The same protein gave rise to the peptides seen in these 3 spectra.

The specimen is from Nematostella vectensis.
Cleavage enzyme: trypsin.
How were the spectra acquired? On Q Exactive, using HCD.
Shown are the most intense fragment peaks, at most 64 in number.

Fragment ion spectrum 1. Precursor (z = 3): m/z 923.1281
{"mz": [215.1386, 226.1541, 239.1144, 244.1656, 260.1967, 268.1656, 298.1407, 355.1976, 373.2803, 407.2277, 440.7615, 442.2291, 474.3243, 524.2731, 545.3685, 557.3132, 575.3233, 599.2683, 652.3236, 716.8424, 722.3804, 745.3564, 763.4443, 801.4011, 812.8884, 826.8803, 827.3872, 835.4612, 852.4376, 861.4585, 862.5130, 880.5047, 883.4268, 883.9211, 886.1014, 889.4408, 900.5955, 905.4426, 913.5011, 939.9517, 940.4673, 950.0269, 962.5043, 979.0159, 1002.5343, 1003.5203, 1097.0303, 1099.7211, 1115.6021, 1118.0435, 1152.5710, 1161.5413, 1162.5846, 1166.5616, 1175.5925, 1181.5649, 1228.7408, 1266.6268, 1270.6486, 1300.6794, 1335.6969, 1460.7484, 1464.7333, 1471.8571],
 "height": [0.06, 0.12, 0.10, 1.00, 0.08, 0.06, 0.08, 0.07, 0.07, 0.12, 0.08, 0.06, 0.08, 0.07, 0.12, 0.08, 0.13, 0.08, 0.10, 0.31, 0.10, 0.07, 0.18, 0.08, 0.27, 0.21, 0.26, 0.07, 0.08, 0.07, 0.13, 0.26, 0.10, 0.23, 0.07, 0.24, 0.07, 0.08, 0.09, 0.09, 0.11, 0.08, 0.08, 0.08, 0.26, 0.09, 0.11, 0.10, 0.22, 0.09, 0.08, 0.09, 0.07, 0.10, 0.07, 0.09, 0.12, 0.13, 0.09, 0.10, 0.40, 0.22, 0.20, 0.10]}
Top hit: LGFKEFLDDTHEGYIITSFFYPK - 99%
Annotated peaks: 244.1656: y2; 1335.6969: y11; 716.8424: b12++; 1002.5343: y8; 827.3872: b14++ isotope; 889.4408: y7; 1115.6021: y9; 826.8803: b14++; 1464.7333: y12; 575.3233: b5; 407.2277: y3; 226.1541: y2-H2O; 1097.0303: y18++; 652.3236: b11++; 1166.5616: b10; 883.4268: b15++; 239.1144: internal-TH; 722.3804: b6; 1161.5413: y19++; 939.9517: b16++; 801.4011: y13++; 557.3132: b5-H2O; 745.3564: b13++; 835.4612: b7; 215.1386: internal-IT

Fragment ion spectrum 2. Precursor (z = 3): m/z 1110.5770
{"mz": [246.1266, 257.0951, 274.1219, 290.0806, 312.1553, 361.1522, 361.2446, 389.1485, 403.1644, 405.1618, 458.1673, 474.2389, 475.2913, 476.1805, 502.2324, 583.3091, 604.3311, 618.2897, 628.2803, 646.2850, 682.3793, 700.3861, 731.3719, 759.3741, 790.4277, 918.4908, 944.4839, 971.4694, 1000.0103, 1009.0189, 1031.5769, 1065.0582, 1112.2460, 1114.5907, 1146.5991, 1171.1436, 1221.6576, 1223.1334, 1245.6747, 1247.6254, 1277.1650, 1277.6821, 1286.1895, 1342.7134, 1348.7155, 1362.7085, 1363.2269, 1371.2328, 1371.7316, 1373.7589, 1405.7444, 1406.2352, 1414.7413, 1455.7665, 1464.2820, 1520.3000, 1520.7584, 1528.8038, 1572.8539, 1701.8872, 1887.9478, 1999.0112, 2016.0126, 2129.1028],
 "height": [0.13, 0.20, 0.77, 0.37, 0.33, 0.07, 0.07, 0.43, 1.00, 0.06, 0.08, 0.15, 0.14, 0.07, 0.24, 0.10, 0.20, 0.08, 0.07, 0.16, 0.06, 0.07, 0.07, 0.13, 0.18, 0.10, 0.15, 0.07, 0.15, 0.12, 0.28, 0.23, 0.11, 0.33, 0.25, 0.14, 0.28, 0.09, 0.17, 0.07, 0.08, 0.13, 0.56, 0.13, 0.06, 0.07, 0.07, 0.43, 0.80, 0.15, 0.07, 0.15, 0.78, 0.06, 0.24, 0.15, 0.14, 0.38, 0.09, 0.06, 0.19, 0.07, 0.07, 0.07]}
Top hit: IC(cam)EVSGIETIVLQGEEAQKVDLQSVENTLK - 99%
Annotated peaks: 403.1644: b3; 1371.7316: y25++ isotope; 1414.7413: y26++; 274.1219: b2; 1286.1895: y23++; 389.1485: internal-C(cam)EV; 1371.2328: y25++; 1528.8038: y28++; 290.0806: internal-C(cam)E; 1114.5907: y20++; 1221.6576: y22++; 1031.5769: y9; 1146.5991: y10; 1464.2820: y27++; 502.2324: b4; 1065.0582: y19++; 604.3311: y5; 1887.9478: y17; 790.4277: y7; 1245.6747: y11; 646.2850: b6; 474.2389: a4; 1520.3000: y28-NH3++; 944.4839: y17++; 1406.2352: y26-NH3++; 1000.0103: y18-NH3++; 1373.7589: y12; 1171.1436: y21++; 475.2913: y4; 759.3741: b7; 1277.6821: y23-NH3++; 1342.7134: y24++; 246.1266: a2; 918.4908: y8; 1572.8539: y14; 618.2897: a6; 1277.1650: y23-H2O++; 2129.1028: y19; 1362.7085: y25-NH3++; 361.2446: y3; 628.2803: b6-H2O; 1999.0112: y18-NH3; 1405.7444: y26-H2O++; 2016.0126: y18; 476.1805: internal-C(cam)EVS; 731.3719: a7; 1455.7665: y27-NH3++; 1701.8872: y15

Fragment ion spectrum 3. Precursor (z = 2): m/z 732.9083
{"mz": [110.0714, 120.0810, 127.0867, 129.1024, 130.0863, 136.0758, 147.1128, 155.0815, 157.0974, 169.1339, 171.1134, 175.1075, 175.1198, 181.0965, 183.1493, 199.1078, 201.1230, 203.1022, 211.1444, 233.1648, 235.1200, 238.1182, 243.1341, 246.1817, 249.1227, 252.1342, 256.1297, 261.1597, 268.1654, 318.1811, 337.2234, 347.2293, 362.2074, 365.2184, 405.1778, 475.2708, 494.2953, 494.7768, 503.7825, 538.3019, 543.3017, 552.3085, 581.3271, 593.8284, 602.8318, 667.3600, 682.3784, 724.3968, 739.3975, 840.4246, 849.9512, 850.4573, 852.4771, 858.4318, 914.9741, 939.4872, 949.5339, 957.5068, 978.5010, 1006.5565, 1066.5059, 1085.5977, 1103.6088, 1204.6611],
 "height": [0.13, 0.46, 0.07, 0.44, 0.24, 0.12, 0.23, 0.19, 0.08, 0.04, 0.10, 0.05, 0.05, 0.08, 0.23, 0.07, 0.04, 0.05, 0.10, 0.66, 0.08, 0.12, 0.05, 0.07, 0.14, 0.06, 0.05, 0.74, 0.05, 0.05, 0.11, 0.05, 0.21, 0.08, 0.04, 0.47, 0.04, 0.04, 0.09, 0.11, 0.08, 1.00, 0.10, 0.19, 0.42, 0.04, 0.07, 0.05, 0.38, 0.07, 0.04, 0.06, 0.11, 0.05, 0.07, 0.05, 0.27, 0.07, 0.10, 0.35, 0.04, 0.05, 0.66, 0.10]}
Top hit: LFTPGPLGTSFTVK - 99%
Annotated peaks: 552.3085: y11++; 261.1597: b2; 233.1648: a2; 1103.6088: y11; 475.2708: y9++; 120.0810: F immonium; 129.1024: y1-H2O; 602.8318: y12++; 739.3975: y7; 1006.5565: y10; 949.5339: y9; 130.0863: y1-NH3; 147.1128: y1; 183.1493: internal-PL-CO; 362.2074: b3; 155.0815: internal-PG; 593.8284: y12-H2O++; 249.1227: internal-FT; 238.1182: internal-TPG-H2O; 852.4771: y8; 211.1444: internal-PL; 581.3271: y5; 1204.6611: y12; 171.1134: internal-LG; 503.7825: y10++; 365.2184: internal-PGPL; 181.0965: internal-TP-H2O; 543.3017: y11-H2O++; 246.1817: y2; 682.3784: y6; 127.0867: internal-PG-CO; 199.1078: internal-TP; 252.1342: internal-PGP; 1085.5977: y11-H2O; 256.1297: internal-TPG; 268.1654: internal-GPL; 347.2293: y3; 724.3968: precursor-NH3++; 667.3600: y13-H2O++; 201.1230: internal-TV; 494.2953: y4; 494.7768: y10-H2O++

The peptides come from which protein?
Alanine--glyoxylate aminotransferase (NEMVEDRAFT_v1g170730, A7SHM7).

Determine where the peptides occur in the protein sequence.
LFTPGPLGTSFTVK (54-67), ICEVSGIETIVLQGEEAQKVDLQSVENTLK (146-175), LGFKEFLDDTHEGYIITSFFYPK (334-356).

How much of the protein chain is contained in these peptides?
67 of 423 residues covered (16%).